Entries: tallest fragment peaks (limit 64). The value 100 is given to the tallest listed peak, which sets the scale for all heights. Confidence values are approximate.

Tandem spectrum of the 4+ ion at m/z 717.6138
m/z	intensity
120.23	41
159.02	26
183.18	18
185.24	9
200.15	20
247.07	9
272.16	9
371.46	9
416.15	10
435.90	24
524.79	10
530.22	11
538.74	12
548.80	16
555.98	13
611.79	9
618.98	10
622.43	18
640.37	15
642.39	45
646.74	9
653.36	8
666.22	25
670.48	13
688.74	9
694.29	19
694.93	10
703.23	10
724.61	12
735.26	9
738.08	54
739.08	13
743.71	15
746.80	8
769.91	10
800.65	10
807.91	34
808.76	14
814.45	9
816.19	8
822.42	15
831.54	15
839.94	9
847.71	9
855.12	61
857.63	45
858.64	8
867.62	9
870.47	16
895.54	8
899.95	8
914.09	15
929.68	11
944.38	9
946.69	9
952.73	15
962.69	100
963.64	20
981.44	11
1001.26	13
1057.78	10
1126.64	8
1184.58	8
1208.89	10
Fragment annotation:
| m/z | ion |
|---|---|
| 870.47 | y9 |
| 435.90 | y9^2 |
| 622.43 | y12^2 |
| 694.29 | y14^2 |
| 738.08 | y15^2 |
| 944.38 | y19^2 |
| 1001.26 | y20^2 |
| 1057.78 | y21^2 |
| 855.12 | y25^3 |
| 867.62 | b8 |
| 807.91 | b23^3 |
| 120.23 | immonium F |
Match: TGFPVDHIIGGIWSGSEEDVRPAGSVGK
Assignment confidence: good, 90%
Also possible: none
Chemical formula: C127H195N35O41
Matched intensity: 29%
Neutral mass: 2866.426 Da

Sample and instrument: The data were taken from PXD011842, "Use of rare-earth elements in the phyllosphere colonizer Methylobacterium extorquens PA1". Source organism: Methylorubrum extorquens PA1. Recorded for this sample: strain: PA1; material: bacterial cells. Proteolytic enzyme: trypsin. Acquisition: HCD on Orbitrap Fusion. Fragment tolerance: 0.5 m/z.